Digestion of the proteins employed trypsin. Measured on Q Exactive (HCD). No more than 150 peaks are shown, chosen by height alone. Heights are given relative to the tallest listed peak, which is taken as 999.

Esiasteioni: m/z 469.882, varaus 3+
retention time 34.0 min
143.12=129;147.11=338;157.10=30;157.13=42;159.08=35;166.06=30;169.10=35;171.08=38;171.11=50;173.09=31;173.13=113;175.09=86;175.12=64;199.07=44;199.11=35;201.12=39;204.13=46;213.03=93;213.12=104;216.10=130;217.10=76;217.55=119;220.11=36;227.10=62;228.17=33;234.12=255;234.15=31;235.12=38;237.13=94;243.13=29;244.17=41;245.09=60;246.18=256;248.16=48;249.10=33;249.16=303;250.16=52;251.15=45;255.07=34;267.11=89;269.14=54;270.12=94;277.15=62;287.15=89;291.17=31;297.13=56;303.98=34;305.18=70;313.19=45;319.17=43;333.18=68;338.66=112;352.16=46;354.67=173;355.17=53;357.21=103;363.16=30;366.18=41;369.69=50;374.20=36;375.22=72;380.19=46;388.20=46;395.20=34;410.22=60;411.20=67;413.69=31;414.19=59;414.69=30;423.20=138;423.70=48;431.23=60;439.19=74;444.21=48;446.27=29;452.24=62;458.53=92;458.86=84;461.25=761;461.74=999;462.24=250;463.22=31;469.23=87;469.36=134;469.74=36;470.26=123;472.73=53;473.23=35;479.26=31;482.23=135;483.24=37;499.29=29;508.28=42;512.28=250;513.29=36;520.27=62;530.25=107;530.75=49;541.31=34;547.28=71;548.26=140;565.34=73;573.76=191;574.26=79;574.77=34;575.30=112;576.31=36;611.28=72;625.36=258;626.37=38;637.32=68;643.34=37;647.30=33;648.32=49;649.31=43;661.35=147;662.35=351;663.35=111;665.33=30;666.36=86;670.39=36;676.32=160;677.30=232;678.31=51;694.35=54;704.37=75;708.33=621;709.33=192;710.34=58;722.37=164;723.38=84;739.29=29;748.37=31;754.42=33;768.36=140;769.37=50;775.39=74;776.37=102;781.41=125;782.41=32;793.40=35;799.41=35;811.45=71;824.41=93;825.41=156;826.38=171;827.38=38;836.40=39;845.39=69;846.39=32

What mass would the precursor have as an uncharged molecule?
It is 1406.624 Da, since (m/z − 1.00728) × 3 gives that value.

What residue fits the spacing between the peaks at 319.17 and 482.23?
The difference is 163.06, which corresponds to tyrosine (Y), residue mass 163.06.

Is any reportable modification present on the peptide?
No, nothing to report.

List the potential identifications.
NFSDVHPEYGSR (very strong, 99%)

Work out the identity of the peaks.
708.33 y6, 234.12 a2, 709.33 y6 13C, 573.76 y10²⁺, 354.67 y6²⁺, 423.20 y7²⁺, 482.23 y4, 530.25 y9²⁺, 574.26 y10²⁺ 13C, 611.28 y5, 845.39 y7, 175.12 y1, 245.09 b2-NH3, 414.19 y7-H2O²⁺, 710.34 y6 13C2, 297.13 y5-H2O²⁺, 472.73 y8²⁺, 355.17 y6²⁺ 13C, 530.75 y9²⁺ 13C, 423.70 y7²⁺ 13C, 319.17 y3, 473.23 y8²⁺ 13C, 574.77 y10²⁺ 13C2, 647.30 y11²⁺, 846.39 y7 13C, 414.69 y7-H2O²⁺ 13C

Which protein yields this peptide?
Catalase (CAT, P00432), residues 481 to 492.

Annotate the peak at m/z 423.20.
The m/z 423.20 peak is y7²⁺, meaning the last 7 residues (HPEYGSR), charge 2+.

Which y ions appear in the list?
y1, y3, y4, y5, y6, y7, y8, y9, y10 and y11.